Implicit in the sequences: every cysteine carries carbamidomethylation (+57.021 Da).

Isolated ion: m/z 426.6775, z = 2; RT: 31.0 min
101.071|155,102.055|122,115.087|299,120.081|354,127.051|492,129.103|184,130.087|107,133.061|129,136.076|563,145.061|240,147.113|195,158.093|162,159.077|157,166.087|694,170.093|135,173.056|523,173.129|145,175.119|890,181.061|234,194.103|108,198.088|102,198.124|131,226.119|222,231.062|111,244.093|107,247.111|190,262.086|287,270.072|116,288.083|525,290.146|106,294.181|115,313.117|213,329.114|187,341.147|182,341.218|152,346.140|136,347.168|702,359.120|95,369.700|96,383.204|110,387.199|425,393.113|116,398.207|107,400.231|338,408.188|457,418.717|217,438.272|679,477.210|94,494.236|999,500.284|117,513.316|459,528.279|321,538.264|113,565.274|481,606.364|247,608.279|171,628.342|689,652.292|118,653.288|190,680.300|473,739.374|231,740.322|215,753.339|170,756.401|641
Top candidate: GDDAFGDR
Assignment confidence: confident
Modifications: none; Calculated monoisotopic mass: 851.3410 Da; Backbone bonds with an ion: 6 of 7; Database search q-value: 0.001; Source protein: Eukaryotic translation initiation factor 4B (EIF4B, A0A8V0ZQ22); Observed mass: 851.340 Da; Residues whose order the peaks leave open: G1-D2
Annotation:
101.071|155 none,102.055|122 none,115.087|299 none,120.081|354 immonium F,127.051|492 none,129.103|184 none,130.087|107 none,133.061|129 none,136.076|563 none,145.061|240 a2,147.113|195 none,158.093|162 y1-NH3,159.077|157 none,166.087|694 none,170.093|135 none,173.056|523 b2,173.129|145 none,175.119|890 y1,181.061|234 none,194.103|108 none,198.088|102 none,198.124|131 none,226.119|222 none,231.062|111 none,244.093|107 none,247.111|190 none,262.086|287 none,270.072|116 b3-H2O,288.083|525 b3,290.146|106 y2,294.181|115 none,313.117|213 none,329.114|187 none,341.147|182 none,341.218|152 none,346.140|136 none,347.168|702 y3,359.120|95 b4,369.700|96 none,383.204|110 none,387.199|425 none,393.113|116 none,398.207|107 none,400.231|338 none,408.188|457 none,418.717|217 none,438.272|679 none,477.210|94 y4-NH3,494.236|999 y4,500.284|117 none,513.316|459 none,528.279|321 none,538.264|113 none,565.274|481 y5,606.364|247 none,608.279|171 none,628.342|689 none,652.292|118 none,653.288|190 none,680.300|473 y6,739.374|231 none,740.322|215 none,753.339|170 none,756.401|641 none

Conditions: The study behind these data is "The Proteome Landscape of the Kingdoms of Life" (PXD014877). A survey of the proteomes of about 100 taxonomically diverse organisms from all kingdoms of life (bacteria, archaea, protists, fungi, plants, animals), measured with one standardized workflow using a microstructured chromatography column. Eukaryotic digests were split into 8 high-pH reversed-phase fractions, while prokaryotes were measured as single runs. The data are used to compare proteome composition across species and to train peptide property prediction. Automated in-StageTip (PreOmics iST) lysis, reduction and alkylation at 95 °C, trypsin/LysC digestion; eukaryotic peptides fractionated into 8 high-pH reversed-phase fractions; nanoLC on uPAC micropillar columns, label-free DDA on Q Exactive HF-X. Recorded for this sample: organism: Gallus gallus; fraction: high-pH fraction 7. Proteins were cut into peptides with trypsin. Tandem mass spectra were obtained by HCD.